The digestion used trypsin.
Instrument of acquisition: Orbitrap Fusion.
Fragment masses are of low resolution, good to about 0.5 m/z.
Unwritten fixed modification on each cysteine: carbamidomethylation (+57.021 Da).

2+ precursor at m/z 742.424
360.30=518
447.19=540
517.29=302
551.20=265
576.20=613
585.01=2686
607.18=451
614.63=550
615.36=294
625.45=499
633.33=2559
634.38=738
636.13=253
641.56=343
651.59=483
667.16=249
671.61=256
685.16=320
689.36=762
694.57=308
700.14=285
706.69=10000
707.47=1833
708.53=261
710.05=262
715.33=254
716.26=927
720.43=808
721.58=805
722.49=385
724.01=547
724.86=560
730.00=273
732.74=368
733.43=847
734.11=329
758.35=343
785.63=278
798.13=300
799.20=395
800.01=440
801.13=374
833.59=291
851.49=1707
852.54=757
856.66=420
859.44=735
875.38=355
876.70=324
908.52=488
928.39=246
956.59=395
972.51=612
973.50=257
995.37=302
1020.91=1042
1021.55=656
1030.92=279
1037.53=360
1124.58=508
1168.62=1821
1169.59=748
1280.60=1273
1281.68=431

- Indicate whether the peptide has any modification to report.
  No, there is none to report.

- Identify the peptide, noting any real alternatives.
  SDIPVLLLGESGVGK
Conf.: 99%

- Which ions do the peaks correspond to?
  * 360.30 = y4
* 447.19 = y5
* 576.20 = y6
* 633.33 = y7
* 859.44 = y9
* 972.51 = y10
* 1168.62 = y12
* 585.01 = y12++
* 625.45 = b6
* 851.49 = b8
* 908.52 = b9
* 1037.53 = b10
* 1124.58 = b11
* 1280.60 = b13
* 720.43 = b7-H2O
* 733.43 = parent-H2O++
* 634.38 = y7 M+1
* 852.54 = b8 M+1
* 973.50 = y10 M+1
* 1169.59 = y12 M+1

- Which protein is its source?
  HTH-type transcriptional regulatory protein TyrR (PTZ04_21940, A0ABT5UVC1), residues 179 to 193; number of other genes with the same peptide: 2.

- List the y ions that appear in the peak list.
  y4, y5, y6, y7, y9, y10 and y12.

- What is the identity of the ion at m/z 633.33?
  The peak at m/z 633.33 comes from y7, that is, the last 7 residues (GESGVGK), charge 1+.